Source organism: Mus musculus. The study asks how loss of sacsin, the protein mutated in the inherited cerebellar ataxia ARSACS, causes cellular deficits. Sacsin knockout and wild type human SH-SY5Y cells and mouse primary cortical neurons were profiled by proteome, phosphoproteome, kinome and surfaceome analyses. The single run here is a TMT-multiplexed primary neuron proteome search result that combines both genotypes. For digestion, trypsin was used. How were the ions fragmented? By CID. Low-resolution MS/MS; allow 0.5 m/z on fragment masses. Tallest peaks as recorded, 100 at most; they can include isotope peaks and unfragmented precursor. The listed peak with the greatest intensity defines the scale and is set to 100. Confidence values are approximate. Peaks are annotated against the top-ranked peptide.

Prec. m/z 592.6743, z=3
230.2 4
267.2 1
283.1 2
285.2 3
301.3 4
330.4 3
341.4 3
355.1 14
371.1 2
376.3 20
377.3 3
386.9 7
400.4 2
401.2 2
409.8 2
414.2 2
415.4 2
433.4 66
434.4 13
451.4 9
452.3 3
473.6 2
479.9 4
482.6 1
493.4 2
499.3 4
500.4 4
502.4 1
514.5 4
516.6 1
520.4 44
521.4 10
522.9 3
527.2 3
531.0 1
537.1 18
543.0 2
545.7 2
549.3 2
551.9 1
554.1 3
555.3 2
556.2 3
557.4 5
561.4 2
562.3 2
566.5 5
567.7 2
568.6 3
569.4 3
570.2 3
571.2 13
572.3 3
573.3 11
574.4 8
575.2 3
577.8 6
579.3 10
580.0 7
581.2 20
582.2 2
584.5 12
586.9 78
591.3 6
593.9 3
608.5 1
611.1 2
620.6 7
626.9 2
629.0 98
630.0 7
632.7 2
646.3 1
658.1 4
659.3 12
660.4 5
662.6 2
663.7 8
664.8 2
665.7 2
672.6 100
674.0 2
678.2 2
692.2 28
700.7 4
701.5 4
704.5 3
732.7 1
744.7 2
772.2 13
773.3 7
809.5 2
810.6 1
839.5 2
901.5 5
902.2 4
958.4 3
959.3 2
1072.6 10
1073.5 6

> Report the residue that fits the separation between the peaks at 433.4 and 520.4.
A residue mass of 87.0, that of serine (S), matches the observed gap of 87.0.

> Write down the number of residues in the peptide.
It contains 13 residues.

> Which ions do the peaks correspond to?
376.3 y1, 433.4 y2, 520.4 y3, 704.5 y5, 301.3 b1, 400.4 b2, 499.3 b3, 659.3 b4, 901.5 b6, 451.4 b6(2+), 1072.6 b8, 537.1 b8(2+), 629.0 b10(2+), 672.6 b11(2+), 573.3 y4-H2O, 584.5 b9-H2O(2+), 586.9 p-H2O(3+), 377.3 y1 isotope, 434.4 y2 isotope, 521.4 y3 isotope, 660.4 b4 isotope, 1073.5 b8 isotope

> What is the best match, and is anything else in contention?
1. [+229.1629]-AVVC[+57.0215]IEGNIASGK[+229.1629] 99%

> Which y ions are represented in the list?
y1, y2, y3 and y5.

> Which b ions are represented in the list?
b1, b2, b3, b4, b6, b8, b10 and b11.

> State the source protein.
Thymidine kinase 2, mitochondrial (Tk2, Q9R088), residues 56 to 68.

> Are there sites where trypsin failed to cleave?
No site was missed.